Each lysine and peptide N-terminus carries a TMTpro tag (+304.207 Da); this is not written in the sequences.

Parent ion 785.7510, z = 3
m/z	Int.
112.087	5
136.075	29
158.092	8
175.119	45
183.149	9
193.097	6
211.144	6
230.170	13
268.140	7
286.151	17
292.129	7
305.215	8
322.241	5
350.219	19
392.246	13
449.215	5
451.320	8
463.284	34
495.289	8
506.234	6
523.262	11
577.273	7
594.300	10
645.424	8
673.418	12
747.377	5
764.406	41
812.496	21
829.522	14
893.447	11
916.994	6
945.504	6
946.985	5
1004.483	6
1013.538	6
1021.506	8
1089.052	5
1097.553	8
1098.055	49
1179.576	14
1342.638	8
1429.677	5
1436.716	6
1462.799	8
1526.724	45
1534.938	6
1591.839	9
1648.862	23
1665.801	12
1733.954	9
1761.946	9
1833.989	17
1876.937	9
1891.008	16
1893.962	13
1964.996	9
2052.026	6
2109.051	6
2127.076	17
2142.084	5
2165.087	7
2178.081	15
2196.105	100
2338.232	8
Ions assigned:
y1+ 175.119
y4+ 523.262
y5+ 594.300
y7+ 764.406
y8+ 893.447
y9+ 1021.506
y11+ 1179.576
y12+ 1342.638
y13+ 1429.677
y14+ 1526.724
y17++ 946.985
b1+ 392.246
b2+ 463.284
b4+ 673.418
b5+ 829.522
b11+ 1462.799
b12+ 1591.839
b13+ 1648.862
b14+ 1761.946
b15++ 916.994
b16++ 945.504
y1-NH3+ 158.092
y2-NH3+ 286.151
y3-NH3+ 449.215
y4-NH3+ 506.234
y5-NH3+ 577.273
y7-NH3+ 747.377
y9-NH3+ 1004.483
y15-NH3+ 1665.801
b5-NH3+ 812.496
a4+ 645.424
a14+ 1733.954
internal-PI-CO 183.149
internal-PI 211.144
internal-YQ 292.129
imm R-NH3 112.087
imm Y 136.075
tag ion 305.215
Potential peptides:
1. SAPIRPSYSAQEGLAGYQR (confident)
PTMs: only the fixed ones
Matched intensity: 57%
Cleavages seen: 15 of 18
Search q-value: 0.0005
Peptide ends: one end was not made by the enzyme

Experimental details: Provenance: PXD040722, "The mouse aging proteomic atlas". Origin (species): Mus musculus. The sample: strain: C57BL/6J; genotype: wild type; mixed in run: ages 6, 15, 24 and 30 months. The enzyme used for digestion was trypsin. Instrument of acquisition: Orbitrap Fusion Lumos.